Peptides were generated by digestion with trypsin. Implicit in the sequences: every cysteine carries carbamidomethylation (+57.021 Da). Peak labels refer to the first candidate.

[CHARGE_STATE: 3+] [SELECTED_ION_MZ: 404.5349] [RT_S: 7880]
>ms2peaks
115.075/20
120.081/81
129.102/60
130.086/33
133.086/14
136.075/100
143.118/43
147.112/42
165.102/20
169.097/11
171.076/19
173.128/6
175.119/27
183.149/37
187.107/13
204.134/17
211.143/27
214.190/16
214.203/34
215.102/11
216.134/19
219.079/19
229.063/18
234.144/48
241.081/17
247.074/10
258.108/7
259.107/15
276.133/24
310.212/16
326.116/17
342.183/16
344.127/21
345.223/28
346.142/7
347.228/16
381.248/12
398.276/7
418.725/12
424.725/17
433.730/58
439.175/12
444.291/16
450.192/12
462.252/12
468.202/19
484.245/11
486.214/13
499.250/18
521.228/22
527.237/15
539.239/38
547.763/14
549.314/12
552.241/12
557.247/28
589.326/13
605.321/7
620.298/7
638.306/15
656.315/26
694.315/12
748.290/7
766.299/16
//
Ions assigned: 147.112 (y1 +K), 234.144 (y2 +S), 347.228 (y3 +L), 486.214 (y4 +D(al)), 557.247 (y5 +A), 656.315 (y6 +V), 433.730 (y8^2 +PL), 499.250 (y9^2 +M), 215.102 (b2 +VD), 346.142 (b3 +M), 129.102 (y1-18), 130.086 (y1-17), 216.134 (y2-18), 468.202 (y4-18), 539.239 (y5-18), 638.306 (y6-18), 424.725 (y8-18^2), 547.763 (y10-18^2), 187.107 (a2), 310.212 (int. PLV), 342.183 (int. MPL), 344.127 (int. DMP), 381.248 (int. PLVA)
Proposed sequence: VDMPLVADLSK with an aluminium ion in place of three protons (+23.958 Da); the site is not settled (confidence 90%)
Neutral mass: 1210.583 Da